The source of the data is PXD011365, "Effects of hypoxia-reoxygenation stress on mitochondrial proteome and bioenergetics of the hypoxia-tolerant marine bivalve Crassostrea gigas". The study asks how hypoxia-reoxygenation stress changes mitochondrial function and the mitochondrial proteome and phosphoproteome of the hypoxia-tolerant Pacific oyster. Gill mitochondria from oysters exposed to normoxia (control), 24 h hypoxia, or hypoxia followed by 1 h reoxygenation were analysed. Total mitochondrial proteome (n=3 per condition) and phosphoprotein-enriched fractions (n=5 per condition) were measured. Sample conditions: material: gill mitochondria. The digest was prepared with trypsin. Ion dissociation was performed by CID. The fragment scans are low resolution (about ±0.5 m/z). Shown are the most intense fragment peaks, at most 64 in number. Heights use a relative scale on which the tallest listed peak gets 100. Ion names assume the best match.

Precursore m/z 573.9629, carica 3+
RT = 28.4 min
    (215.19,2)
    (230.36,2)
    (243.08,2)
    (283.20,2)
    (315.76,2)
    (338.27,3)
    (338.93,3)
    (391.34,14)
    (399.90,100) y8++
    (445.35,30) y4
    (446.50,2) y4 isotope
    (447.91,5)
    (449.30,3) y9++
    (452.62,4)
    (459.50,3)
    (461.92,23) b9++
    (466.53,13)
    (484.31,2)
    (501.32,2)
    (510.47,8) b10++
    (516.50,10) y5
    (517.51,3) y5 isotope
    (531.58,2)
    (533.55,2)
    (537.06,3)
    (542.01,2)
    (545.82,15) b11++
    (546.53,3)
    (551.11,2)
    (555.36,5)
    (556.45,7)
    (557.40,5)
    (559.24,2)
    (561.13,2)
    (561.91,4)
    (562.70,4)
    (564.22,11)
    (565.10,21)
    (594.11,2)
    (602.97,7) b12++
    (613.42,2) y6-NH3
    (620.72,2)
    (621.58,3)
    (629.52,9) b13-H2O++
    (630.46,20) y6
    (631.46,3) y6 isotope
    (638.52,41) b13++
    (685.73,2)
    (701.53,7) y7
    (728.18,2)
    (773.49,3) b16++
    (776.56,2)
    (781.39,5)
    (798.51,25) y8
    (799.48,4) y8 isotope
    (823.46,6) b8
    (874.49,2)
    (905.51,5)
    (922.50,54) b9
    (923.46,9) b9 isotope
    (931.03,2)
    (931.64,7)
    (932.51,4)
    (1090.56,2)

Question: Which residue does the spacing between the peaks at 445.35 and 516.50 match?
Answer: Measured gap 71.15 versus residue mass 71.04: a match to alanine (A).

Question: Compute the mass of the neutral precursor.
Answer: Using (m/z − 1.00728) × 3, the mass is 1718.867 Da.

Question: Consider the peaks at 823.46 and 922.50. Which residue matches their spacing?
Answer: The interval measures 99.04 and matches valine (V), residue mass 99.07.

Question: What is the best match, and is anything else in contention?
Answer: SVVHPSTDVPANAGNVR [confident]

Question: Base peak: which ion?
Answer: The peak at m/z 399.90 is y8++: the last 8 residues (PANAGNVR), charge 2+.